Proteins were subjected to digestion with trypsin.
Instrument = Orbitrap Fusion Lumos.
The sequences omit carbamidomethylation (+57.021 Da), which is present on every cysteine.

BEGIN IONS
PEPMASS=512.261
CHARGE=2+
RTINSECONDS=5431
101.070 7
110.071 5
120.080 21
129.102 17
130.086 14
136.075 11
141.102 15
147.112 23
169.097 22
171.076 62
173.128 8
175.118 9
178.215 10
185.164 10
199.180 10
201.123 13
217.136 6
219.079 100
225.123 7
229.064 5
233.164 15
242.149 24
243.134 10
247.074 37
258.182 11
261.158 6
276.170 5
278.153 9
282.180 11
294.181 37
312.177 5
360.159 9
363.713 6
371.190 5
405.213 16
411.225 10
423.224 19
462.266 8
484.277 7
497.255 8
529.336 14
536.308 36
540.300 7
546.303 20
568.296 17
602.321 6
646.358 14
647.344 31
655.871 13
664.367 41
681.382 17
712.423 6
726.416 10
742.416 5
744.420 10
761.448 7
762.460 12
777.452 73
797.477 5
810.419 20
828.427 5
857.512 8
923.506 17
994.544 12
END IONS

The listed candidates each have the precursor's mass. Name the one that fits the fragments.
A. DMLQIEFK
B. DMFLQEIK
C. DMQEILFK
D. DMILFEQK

A (DMLQIEFK).

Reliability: 0.99
Peak annotations: 147.112 [y(1)] | 294.181 [y(2)] | 423.224 [y(3)] | 536.308 [y(4)] | 664.367 [y(5)] | 777.452 [y(6)] | 247.074 [b(2)] | 360.159 [b(3)] | 129.102 [y(1)-H2O] | 130.086 [y(1)-NH3] | 276.170 [y(2)-H2O] | 405.213 [y(3)-H2O] | 646.358 [y(5)-H2O] | 647.344 [y(5)-NH3] | 229.064 [b(2)-H2O] | 219.079 [a(2)] | 225.123 [int. IE-H2O] | 242.149 [int. LQ] | 243.134 [int. IE] | 371.190 [int. QIE] | 484.277 [int. LQIE] | 101.070 [immonium Q] | 120.080 [immonium F]